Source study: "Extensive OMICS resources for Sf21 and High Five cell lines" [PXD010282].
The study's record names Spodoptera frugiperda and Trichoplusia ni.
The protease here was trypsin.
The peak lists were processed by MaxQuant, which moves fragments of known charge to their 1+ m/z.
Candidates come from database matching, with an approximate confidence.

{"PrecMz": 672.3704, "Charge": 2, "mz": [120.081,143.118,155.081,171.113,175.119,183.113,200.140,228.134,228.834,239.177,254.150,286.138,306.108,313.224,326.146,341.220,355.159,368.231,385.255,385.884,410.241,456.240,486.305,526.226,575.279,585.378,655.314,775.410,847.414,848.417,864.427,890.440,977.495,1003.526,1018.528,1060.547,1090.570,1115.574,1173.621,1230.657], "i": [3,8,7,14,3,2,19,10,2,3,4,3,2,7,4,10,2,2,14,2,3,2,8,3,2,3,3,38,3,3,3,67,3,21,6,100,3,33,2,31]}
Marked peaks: [(143.12, "a2"), (171.11, "b2"), (175.12, "y1"), (228.13, "internal-GIG"), (286.14, "internal-GLD"), (313.22, "a4"), (341.22, "b4"), (368.23, "y3-NH3"), (385.26, "y3"), (486.31, "y4"), (585.38, "y5"), (775.41, "y7"), (890.44, "y8"), (1003.53, "y9"), (1060.55, "y10"), (1173.62, "y11"), (1230.66, "y12")]
Peptide call: IGIGLDCSVTPLR (99%)
Monoisotopic mass: 1342.7279 Da
Cleavages seen: 10 of 12
Measured neutral mass: 1342.726 Da